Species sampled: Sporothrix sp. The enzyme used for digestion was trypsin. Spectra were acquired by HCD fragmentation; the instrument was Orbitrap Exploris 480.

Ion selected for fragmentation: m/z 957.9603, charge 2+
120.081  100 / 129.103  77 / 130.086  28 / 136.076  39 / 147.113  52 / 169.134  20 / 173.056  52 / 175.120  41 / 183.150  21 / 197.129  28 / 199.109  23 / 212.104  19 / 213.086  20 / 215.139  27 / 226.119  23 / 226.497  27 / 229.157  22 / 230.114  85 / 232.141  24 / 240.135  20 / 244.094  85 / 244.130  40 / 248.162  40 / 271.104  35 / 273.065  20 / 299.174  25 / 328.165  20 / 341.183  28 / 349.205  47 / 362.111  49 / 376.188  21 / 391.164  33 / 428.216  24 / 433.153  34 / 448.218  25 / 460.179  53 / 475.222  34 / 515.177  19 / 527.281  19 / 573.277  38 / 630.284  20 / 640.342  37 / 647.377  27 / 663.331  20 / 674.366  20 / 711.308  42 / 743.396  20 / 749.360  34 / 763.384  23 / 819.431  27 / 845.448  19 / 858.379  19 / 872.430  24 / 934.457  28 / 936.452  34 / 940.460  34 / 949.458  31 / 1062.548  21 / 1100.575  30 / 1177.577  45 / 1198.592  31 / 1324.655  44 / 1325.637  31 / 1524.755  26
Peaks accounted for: y1 +K 147.113, y2 +T 248.162, y3 +T 349.205, y6 +GQI 647.377, y8 +GD 819.431, y9 +D 934.457, y10 +K 1062.548, y11 +D 1177.577, y12 +F 1324.655, y14 +SL 1524.755, b1 +(carb)-E 173.056, b2 +A 244.094, b3 +F 391.164, y1-18 129.103, y1-17 130.086, b4-18 460.179, b5-18 573.277, parent-17(2+) 949.458, GQI internal 299.174, LFD internal 376.188, imm(F) 120.081
Best candidate: (carb)-EAFSLFDKDGDGQITTK - 0.90
Modifications: carbamylation on the N-terminus | Error: +2.8 ppm | Intensity explained: 42% | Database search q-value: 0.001 | Precursor neutral mass: 1913.906 Da | Residues the ladder does not order: S4-L5, G10-D11, G12-I14